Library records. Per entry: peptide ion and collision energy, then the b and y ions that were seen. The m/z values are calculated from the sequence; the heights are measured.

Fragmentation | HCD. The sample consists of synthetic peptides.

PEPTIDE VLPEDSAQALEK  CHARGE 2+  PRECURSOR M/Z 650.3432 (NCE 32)
(147.113 5) (y1)
(213.160 8) (b2)
(276.155 5) (y2)
(389.239 3) (y3)
(460.277 6) (y4)
(544.267 100) (y10^2)
(588.335 4) (y5)
(600.809 3) (y11^2)
(659.372 4) (y6)
(746.404 9) (y7)
(861.431 33) (y8)
(990.474 23) (y9)
(1087.527 33) (y10)

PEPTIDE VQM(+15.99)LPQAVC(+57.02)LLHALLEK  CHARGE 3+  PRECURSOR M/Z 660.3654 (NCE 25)
(147.113 2) (y1)
(228.134 44) (b2)
(276.155 2) (y2)
(355.713 1) (y6^2)
(375.170 22) (b3)
(389.239 2) (y3)
(488.254 11) (b4)
(502.324 1) (y4)
(548.813 3) (y9^2)
(573.361 2) (y5)
(598.347 2) (y10^2)
(633.866 3) (y11^2)
(697.895 2) (y12^2)
(710.420 5) (y6)
(746.421 100) (y13^2)
(784.402 2) (b7)
(802.963 31) (y14^2)
(823.504 2) (y7)
(876.481 75) (y15^2)
(936.588 1) (y8)
(940.510 2) (y16^2)
(1096.618 5) (y9)
(1195.687 1) (y10)
(1266.724 2) (y11)
(1491.835 2) (y13)

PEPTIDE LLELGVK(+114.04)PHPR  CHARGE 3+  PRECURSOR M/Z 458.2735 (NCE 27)
(175.119 7) (y1)
(227.175 47) (b2)
(253.645 3) (y4^2)
(272.172 27) (y2)
(356.218 17) (b3)
(374.714 19) (y5^2)
(409.231 6) (y3)
(424.248 9) (y6^2)
(452.759 57) (y7^2)
(506.283 100) (y4)
(509.301 68) (y8^2)
(573.823 73) (y9^2)
(630.365 32) (y10^2)
(748.421 34) (y5)
(847.490 4) (y6)
(904.511 24) (y7)
(1017.595 4) (y8)

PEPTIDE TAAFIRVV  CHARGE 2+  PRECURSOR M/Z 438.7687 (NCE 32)
(118.086 2) (y1)
(173.092 44) (b2)
(244.129 9) (b3)
(317.208 3) (y5^2)
(373.256 8) (y3)
(486.340 29) (y4)
(633.408 45) (y5)
(704.445 100) (y6)
(775.482 14) (y7)

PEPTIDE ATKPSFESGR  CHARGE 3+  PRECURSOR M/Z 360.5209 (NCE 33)
(160.090 4) (y3^2)
(173.092 10) (b2)
(175.119 56) (y1)
(232.140 21) (y2)
(319.172 100) (y3)
(390.188 13) (y7^2)
(448.215 58) (y4)
(454.235 6) (y8^2)
(485.272 4) (b5)
(595.283 19) (y5)
(682.315 40) (y6)
(779.368 93) (y7)

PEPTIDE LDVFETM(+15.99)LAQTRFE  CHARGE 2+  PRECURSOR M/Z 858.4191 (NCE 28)
(148.060 4) (y1)
(229.118 39) (b2)
(295.129 18) (y2)
(328.187 70) (b3)
(451.230 42) (y3)
(475.255 14) (b4)
(506.250 2) (y8^2)
(552.278 70) (y4)
(556.774 8) (y9^2)
(604.298 20) (b5)
(621.295 3) (y10^2)
(680.336 75) (y5)
(694.829 18) (y11^2)
(705.345 9) (b6)
(711.358 8) (b12^2)
(744.364 8) (y12^2)
(751.373 100) (y6)
(784.893 4) (b13^2)
(852.381 17) (b7)
(864.457 59) (y7)
(965.465 13) (b8)
(1011.493 40) (y8)
(1036.502 11) (b9)
(1112.541 87) (y9)
(1164.561 5) (b10)
(1241.583 66) (y10)
(1265.608 3) (b11)
(1388.651 41) (y11)
(1421.709 7) (b12)
(1487.720 5) (y12)
(1602.747 1) (y13)